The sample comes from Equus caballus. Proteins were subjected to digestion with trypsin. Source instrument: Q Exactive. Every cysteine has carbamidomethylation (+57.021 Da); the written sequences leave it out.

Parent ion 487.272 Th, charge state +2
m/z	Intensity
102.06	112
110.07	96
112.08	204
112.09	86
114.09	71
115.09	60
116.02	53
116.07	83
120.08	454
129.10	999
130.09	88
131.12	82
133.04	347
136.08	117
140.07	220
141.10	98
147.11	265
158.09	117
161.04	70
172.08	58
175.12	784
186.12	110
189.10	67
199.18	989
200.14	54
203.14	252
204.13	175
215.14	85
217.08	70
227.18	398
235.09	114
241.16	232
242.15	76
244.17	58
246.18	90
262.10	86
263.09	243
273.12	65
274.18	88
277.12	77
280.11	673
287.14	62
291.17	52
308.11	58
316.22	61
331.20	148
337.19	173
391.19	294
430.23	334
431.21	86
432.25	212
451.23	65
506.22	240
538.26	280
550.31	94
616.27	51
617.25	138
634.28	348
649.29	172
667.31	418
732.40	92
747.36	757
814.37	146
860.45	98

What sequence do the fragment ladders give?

The uncharged mass of the precursor at m/z 487.272 (2+) is 972.529 Da.

y ions: C-terminus first, starting mass water plus a proton (19.018):
y1 175.12: +156.10 = R
y3 391.19: +216.07 = a gap consistent with D + T, or E + S
y4 506.22: +115.03 = D
y5 634.28: +128.06 = Q
y6 747.36: +113.08 = L/I
y7 860.45: +113.09 = L/I
Remaining mass between the last y ion and MH+: 113.09 = L/I

Result: LLLQD<216.07>R, incomplete where a mass is shown. Read L as L or I.

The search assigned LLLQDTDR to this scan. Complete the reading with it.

- TD: calculated 216.075, observed 216.07
Peptide mass: 972.524 Da (calculated).

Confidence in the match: 99%
Assigned peaks:
175.12 y1
391.19 y3
506.22 y4
634.28 y5
747.36 y6
860.45 y7
227.18 b2
158.09 y1-NH3
273.12 y2-NH3
616.27 y5-H2O
617.25 y5-NH3
199.18 a2
112.09 immonium R-NH3
Probable second peptide in the scan: CFESFER (2+), giving b2 308.11, y3 451.23, y4 538.26, y5 667.31, y6 814.37